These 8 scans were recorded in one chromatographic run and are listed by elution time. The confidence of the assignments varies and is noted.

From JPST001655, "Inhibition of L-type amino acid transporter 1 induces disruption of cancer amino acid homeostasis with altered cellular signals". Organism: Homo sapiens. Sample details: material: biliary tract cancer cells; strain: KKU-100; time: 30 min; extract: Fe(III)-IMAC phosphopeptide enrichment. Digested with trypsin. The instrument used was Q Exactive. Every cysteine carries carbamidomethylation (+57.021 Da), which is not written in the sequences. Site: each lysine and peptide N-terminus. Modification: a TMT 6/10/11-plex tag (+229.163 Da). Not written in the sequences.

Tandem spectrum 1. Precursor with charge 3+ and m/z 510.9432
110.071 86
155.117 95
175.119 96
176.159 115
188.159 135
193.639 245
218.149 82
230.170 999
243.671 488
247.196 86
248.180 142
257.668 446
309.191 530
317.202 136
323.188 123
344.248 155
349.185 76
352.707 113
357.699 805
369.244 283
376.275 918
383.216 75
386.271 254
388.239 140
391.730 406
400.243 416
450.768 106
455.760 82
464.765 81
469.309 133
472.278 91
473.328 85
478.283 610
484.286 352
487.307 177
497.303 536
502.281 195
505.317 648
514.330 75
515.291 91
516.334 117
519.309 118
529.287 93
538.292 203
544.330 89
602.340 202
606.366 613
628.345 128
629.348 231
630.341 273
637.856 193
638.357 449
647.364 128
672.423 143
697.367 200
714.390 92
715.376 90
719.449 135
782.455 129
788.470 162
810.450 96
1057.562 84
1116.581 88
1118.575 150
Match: RQMS[+79.9663]LTEK (0.99)
Elemental formula: C56[13C]8H114N15[15N]2O21PS | Calculated monoisotopic mass: 1529.8043 Da | Share of listed intensity explained: 48%
Annotation: 193.639 (b1²⁺); 230.170 (whole tag); 257.668 (b2²⁺); 323.188 (b3²⁺); 357.699 (b4-H3PO4²⁺); 376.275 (y1); 386.271 (b1); 464.765 (b6-H3PO4²⁺); 478.283 (precursor-H3PO4³⁺); 487.307 (y2-H2O); 497.303 (b2-NH3); 505.317 (y2); 514.330 (b2); 529.287 (b7-H3PO4²⁺); 606.366 (y3); 628.345 (b3-NH3); 714.390 (b4-H3PO4); 719.449 (y4); 788.470 (y5-H3PO4); 1057.562 (b7-H3PO4)

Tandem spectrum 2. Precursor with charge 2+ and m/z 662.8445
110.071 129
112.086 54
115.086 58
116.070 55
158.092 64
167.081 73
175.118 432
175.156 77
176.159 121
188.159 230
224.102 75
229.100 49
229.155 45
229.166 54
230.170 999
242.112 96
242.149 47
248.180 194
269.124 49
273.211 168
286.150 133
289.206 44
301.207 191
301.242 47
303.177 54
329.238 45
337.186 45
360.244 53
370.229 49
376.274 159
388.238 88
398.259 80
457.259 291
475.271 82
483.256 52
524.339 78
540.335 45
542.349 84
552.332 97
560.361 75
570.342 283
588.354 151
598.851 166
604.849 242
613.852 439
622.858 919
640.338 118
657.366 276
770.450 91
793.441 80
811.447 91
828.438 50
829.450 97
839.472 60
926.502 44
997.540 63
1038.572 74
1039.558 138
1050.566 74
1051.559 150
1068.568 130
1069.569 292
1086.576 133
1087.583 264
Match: ASS[+79.9663]LPGSLQR (0.95)
Elemental formula: C50[13C]4H95N15[15N]O20P | Calculated monoisotopic mass: 1323.6751 Da | Share of listed intensity explained: 45%
Annotation: 112.086 (imm(R-NH3)); 158.092 (y1-NH3); 175.118 (y1); 224.102 (PGS-H2O internal); 230.170 (whole tag); 242.112 (PGS internal); 273.211 (a1); 286.150 (y2-NH3); 301.207 (b1); 303.177 (y2); 360.244 (a2); 370.229 (b2-H2O); 388.238 (b2); 457.259 (b3-H3PO4); 483.256 (PGSLQ internal); 570.342 (b4-H3PO4); 613.852 (precursor-H3PO4²⁺); 640.338 (y6-NH3); 657.366 (y6); 770.450 (y7); 811.447 (b7-H3PO4); 839.472 (y8-H3PO4); 926.502 (y9-H3PO4)

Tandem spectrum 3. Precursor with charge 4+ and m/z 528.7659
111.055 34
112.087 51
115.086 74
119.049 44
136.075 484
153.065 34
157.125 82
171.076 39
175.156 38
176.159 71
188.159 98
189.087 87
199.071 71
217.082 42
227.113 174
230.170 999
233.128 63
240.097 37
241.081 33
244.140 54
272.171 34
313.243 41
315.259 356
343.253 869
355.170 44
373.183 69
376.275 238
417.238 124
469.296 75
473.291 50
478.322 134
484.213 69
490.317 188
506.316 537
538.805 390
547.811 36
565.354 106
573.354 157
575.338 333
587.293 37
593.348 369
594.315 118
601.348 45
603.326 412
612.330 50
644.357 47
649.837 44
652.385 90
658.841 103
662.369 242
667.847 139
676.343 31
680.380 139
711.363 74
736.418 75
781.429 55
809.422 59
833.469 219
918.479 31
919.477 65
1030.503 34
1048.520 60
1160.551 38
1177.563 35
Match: LYSSEESRPYT[+79.9663]NK (0.99)
Elemental formula: C84[13C]8H145N20[15N]2O32P | Calculated monoisotopic mass: 2111.0342 Da | Share of listed intensity explained: 80%
Annotation: 112.087 (imm(R-NH3)); 136.075 (imm(Y)); 189.087 (SE-CO internal); 199.071 (SE-H2O internal); 217.082 (SE internal); 230.170 (whole tag); 244.140 (SR internal); 315.259 (a1); 343.253 (b1); 355.170 (ESR-H2O internal); 373.183 (ESR internal); 376.275 (y1); 417.238 (y5-H3PO4²⁺); 473.291 (y2-NH3); 478.322 (a2); 490.317 (y2); 506.316 (b2); 538.805 (y7-H3PO4²⁺); 565.354 (a3); 573.354 (y3-H3PO4); 575.338 (b3-H2O); 593.348 (b3); 603.326 (y8-H3PO4²⁺); 652.385 (a4); 662.369 (b4-H2O); 667.847 (y9-H3PO4²⁺); 680.380 (b4); 711.363 (y10-H3PO4²⁺); 736.418 (y4-H3PO4); 781.429 (a5); 809.422 (b5); 833.469 (y5-H3PO4)

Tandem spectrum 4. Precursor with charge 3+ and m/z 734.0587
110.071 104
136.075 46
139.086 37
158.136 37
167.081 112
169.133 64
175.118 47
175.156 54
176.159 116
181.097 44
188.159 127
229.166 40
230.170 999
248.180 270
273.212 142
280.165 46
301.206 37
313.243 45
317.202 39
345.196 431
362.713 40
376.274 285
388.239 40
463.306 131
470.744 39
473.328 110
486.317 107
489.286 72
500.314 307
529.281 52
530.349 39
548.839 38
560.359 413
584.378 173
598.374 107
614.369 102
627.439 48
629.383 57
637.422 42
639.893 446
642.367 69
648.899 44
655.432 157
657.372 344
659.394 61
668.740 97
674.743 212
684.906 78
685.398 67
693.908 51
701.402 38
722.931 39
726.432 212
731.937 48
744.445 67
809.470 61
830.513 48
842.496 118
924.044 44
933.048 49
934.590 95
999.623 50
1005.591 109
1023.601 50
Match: DPSIKPVT[+79.9663]PS[+79.9663]PSK (0.99)
Elemental formula: C84[13C]12H163N18[15N]3O32P2 | Calculated monoisotopic mass: 2199.1562 Da | Share of listed intensity explained: 51%
Annotation: 230.170 (whole tag); 317.202 (a1); 345.196 (b1); 376.274 (y1); 463.306 (y2); 500.314 (b5²⁺); 529.281 (b3); 548.839 (b6²⁺); 560.359 (y3); 598.374 (b7²⁺); 614.369 (a4); 629.383 (y4-H3PO4); 639.893 (b8-H3PO4²⁺); 642.367 (b4); 655.432 (PSIK internal); 701.402 (precursor-H3PO4³⁺); 726.432 (y5-H3PO4); 999.623 (b5)

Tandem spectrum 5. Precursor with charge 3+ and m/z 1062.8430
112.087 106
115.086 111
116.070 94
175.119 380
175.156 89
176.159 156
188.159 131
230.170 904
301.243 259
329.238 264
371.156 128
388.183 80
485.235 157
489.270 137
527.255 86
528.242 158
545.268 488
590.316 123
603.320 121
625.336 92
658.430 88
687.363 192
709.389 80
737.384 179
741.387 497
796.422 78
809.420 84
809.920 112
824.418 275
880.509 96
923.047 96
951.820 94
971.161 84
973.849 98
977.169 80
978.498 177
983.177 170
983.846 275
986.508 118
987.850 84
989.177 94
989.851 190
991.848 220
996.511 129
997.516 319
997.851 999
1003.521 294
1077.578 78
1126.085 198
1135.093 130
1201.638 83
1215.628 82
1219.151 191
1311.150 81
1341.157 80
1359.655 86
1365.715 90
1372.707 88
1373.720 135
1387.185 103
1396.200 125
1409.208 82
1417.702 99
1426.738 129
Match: VCTFSPQRVS[+79.9663]PTTS[+79.9663]PRPASPVPGSER (0.65); else VCTFSPQRVS[+79.9663]PT[+79.9663]TSPRPASPVPGSER (0.10); else VCTFSPQRVS[+79.9663]PTTSPRPAS[+79.9663]PVPGSER (0.05); else VCTFSPQRVS[+79.9663]PTT[+79.9663]SPRPASPVPGSER (0.05)
The site of the modification is ambiguous.
Annotation, assuming the first: 112.087 (imm(R-NH3)); 175.119 (y1); 230.170 (whole tag); 301.243 (a1); 329.238 (b1); 371.156 (PGSE internal); 489.270 (b2); 527.255 (y5-H2O); 528.242 (y5-NH3); 545.268 (y5); 590.316 (b3); 603.320 (b8²⁺); 625.336 (y12²⁺); 687.363 (b10-H3PO4²⁺); 709.389 (a4); 737.384 (b4); 741.387 (y7); 796.422 (a5); 809.420 (y16-H3PO4²⁺); 809.920 (y16-H3PO4²⁺ 13C); 824.418 (b5); 978.498 (y10-H2O); 996.511 (y10); 1373.720 (b10-H3PO4)

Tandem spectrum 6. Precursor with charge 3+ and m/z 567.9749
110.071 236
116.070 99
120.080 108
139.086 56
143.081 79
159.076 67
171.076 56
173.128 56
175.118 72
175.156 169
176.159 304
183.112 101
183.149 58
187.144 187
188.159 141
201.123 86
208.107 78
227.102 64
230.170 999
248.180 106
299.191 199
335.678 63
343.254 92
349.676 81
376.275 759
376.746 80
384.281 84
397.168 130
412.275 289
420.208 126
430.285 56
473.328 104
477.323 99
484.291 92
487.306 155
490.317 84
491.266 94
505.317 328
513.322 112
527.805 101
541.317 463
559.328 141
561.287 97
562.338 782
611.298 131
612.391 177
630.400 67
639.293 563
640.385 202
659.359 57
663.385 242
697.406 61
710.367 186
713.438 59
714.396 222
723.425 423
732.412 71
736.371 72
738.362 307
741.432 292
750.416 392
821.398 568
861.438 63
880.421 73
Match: S[+79.9663]LEVTISTGEK (0.99)
Elemental formula: C65[13C]8H127N14[15N]2O27P | Calculated monoisotopic mass: 1700.9003 Da | Share of listed intensity explained: 60%
Annotation: 159.076 (TG internal); 173.128 (VT-CO internal); 183.112 (VT-H2O internal); 201.123 (VT internal); 230.170 (whole tag); 376.275 (y1); 397.168 (b1); 412.275 (b2-H3PO4); 487.306 (y2-H2O); 505.317 (y2); 541.317 (b3-H3PO4); 562.338 (y3); 611.298 (a3); 639.293 (b3); 640.385 (b4-H3PO4); 663.385 (y4); 710.367 (a4); 732.412 (y5-H2O); 738.362 (b4); 741.432 (b5-H3PO4); 750.416 (y5); 821.398 (b5-H2O)

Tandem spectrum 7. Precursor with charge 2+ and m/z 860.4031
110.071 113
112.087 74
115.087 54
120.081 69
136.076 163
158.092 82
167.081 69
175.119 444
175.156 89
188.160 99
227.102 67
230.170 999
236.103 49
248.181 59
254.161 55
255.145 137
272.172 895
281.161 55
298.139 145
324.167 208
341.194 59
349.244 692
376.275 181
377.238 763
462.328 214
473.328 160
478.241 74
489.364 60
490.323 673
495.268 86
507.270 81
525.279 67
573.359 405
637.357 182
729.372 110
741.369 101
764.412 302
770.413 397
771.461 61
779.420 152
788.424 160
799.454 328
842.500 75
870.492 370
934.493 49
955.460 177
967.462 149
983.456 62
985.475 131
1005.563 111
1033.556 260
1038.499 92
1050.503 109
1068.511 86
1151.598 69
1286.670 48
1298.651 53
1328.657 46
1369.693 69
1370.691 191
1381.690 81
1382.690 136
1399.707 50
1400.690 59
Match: FLM[+15.9949]PEAYPSS[+79.9663]PR (0.98)
Elemental formula: C72[13C]4H116N16[15N]O24PS | Calculated monoisotopic mass: 1718.7942 Da | Share of listed intensity explained: 62%
Annotation: 112.087 (imm(R-NH3)); 120.081 (imm(F)); 136.076 (imm(Y)); 158.092 (y1-NH3); 175.119 (y1); 230.170 (whole tag); 254.161 (y2-H2O); 255.145 (y2-NH3); 272.172 (y2); 298.139 (PEA internal); 341.194 (y3-H3PO4); 349.244 (a1); 377.238 (b1); 462.328 (a2); 490.323 (b2); 525.279 (y5-H3PO4); 573.359 (b3-CH4SO); 637.357 (b3); 799.454 (b5-CH4SO); 870.492 (b6-CH4SO); 934.493 (b6); 985.475 (y9-H3PO4); 1033.556 (b7-CH4SO)

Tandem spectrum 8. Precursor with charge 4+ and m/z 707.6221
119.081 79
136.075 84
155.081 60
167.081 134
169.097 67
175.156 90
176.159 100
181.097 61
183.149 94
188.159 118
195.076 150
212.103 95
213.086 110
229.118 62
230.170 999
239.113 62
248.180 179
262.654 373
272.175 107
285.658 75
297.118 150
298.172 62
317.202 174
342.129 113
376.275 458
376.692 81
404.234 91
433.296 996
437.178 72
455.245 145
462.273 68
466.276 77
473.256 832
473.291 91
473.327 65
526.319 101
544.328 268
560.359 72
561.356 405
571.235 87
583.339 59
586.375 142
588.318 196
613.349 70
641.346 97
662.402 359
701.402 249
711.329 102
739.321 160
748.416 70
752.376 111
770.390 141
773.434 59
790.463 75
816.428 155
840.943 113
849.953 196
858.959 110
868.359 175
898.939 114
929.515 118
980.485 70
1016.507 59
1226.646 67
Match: SSS[+79.9663]PAELDLKDDLQQTQGK (0.95)
Elemental formula: C109[13C]12H203N27[15N]3O44P | Calculated monoisotopic mass: 2826.4621 Da | Share of listed intensity explained: 62%
Annotation: 169.097 (PA internal); 229.118 (LD internal); 230.170 (whole tag); 317.202 (b1); 376.275 (y1); 404.234 (b2); 433.296 (y2); 473.256 (b3-H3PO4); 473.291 (KD internal); 544.328 (y3-NH3); 561.356 (y3); 571.235 (b3); 586.375 (DLK internal); 588.318 (KDD internal); 641.346 (b5-H3PO4); 662.402 (y4); 701.402 (DLKD internal); 711.329 (a5); 739.321 (b5); 770.390 (b6-H3PO4); 773.434 (y5-NH3); 790.463 (y5); 849.953 (b12-H3PO4²⁺); 868.359 (b6); 898.939 (b12²⁺)